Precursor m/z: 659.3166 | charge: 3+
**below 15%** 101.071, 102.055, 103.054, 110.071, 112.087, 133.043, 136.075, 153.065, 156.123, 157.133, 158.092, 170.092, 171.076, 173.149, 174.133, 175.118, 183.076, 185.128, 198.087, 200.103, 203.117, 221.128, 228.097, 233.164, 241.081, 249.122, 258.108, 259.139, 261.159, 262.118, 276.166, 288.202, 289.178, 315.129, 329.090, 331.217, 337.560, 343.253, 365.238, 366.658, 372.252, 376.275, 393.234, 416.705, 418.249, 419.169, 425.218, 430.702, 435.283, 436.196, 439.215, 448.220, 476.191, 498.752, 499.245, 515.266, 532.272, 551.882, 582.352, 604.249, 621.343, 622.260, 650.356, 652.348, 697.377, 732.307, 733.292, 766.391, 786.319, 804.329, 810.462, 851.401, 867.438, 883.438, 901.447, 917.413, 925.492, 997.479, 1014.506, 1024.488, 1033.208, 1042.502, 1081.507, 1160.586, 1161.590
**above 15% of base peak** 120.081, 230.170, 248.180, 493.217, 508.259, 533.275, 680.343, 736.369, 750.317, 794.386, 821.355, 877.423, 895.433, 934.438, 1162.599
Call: [TMT6plex]-TSDFNTFLAQEGC[Carbamidomethyl]TR [99%]
PTMs: a TMT 6/10/11-plex tag on the N-terminus and carbamidomethylation on C13
Molecular formula: C81[13C]4H131N22[15N]O29S
Monoisotopic mass: 1974.9308 Da
Precursor error: -1.4 ppm
Bonds covered: 14 of 14
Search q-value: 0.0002
Protein match: Cysteine and histidine-rich domain-containing protein 1 (Chordc1, Q9D1P4)
Residues: 199-213
Protein's organism: Mus musculus
Assigned peaks: 175.118 -> y1; 276.166 -> y2; 436.196 -> y3; 493.217 -> y4; 622.260 -> y5; 750.317 -> y6; 821.355 -> y7; 934.438 -> y8; 1081.507 -> y9; 331.217 -> b1; 418.249 -> b2; 533.275 -> b3; 680.343 -> b4; 794.386 -> b5; 895.433 -> b6; 1042.502 -> b7; 158.092 -> y1-NH3; 259.139 -> y2-NH3; 419.169 -> y3-NH3; 476.191 -> y4-NH3; 604.249 -> y5-H2O; 732.307 -> y6-H2O; 733.292 -> y6-NH3; 366.658 -> y6-H2O++; 804.329 -> y7-NH3; 917.413 -> y8-NH3; 515.266 -> b3-H2O; 877.423 -> b6-H2O; 1024.488 -> b7-H2O; 652.348 -> a4; 766.391 -> a5; 867.438 -> a6; 1014.506 -> a7; 157.133 -> int LA-CO; 185.128 -> int LA; 200.103 -> int AQ; 221.128 -> int TF-CO; 233.164 -> int FL-CO; 249.122 -> int TF; 258.108 -> int QE; 261.159 -> int FL; 262.118 -> int FN; 315.129 -> int QEG; 101.071 -> imm(Q); 102.055 -> imm(E); 112.087 -> imm(R-NH3); 120.081 -> imm(F); 133.043 -> imm(C(cam)); 230.170 -> whole tag

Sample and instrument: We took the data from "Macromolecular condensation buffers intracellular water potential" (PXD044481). Sample organism: Mus musculus. The sample: material: primary lung fibroblasts; tmt channels: control, hypoosmotic, hyperosmotic, low temperature, high temperature (duplicates) mixed in one run. Digest: trypsin. Instrument: Q Exactive; fragmentation: HCD.